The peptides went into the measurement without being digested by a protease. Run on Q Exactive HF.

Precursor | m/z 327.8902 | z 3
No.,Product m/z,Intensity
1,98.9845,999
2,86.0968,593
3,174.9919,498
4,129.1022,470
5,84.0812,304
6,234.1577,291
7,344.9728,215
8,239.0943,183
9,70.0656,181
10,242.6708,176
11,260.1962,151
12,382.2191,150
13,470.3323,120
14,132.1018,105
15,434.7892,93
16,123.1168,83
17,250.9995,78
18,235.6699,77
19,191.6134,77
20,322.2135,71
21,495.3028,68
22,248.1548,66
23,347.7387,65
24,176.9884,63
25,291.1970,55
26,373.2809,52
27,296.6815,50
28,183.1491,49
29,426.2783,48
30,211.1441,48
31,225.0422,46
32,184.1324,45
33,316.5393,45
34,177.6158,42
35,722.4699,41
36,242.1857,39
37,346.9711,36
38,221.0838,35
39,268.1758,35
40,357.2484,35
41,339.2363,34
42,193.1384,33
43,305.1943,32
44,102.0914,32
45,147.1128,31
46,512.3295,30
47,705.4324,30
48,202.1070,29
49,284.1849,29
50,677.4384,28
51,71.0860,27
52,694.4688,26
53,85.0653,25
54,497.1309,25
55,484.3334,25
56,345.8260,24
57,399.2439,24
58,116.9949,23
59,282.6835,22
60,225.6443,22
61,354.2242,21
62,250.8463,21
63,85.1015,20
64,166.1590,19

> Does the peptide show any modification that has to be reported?
No.

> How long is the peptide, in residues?
8 residues long.

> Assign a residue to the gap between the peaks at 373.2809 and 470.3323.
The step is 97.0514; proline (P) has residue mass 97.0528 and matches it.

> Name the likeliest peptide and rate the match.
{"KRNLPLKL": 0.99}

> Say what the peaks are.
70.0656 P immonium | 84.0812 K-17 immonium | 86.0968 L/I immonium | 132.1018 y1 | 191.6134 b3-17(2+) | 235.6699 y4(2+) | 242.1857 y2-18 | 248.1548 b4-17(2+) | 260.1962 y2 | 268.1758 b2-17 | 296.6815 b5-17(2+) | 305.1943 b5(2+) | 322.2135 parent-17(3+) | 339.2363 int(PLK) | 373.2809 y3 | 382.2191 b3-17 | 399.2439 b3 | 470.3323 y4 | 484.3334 a4 | 495.3028 b4-17 | 512.3295 b4 | 694.4688 a6 | 705.4324 b6-17 | 722.4699 b6

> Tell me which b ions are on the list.
b3, b4, b5 and b6.

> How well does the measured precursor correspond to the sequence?
m/z calculated: 327.8904. Resulting error: -0.7 ppm.

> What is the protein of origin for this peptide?
Probable ATP-dependent RNA helicase DHX37 (DHX37, Q8IY37), residues 397 to 404.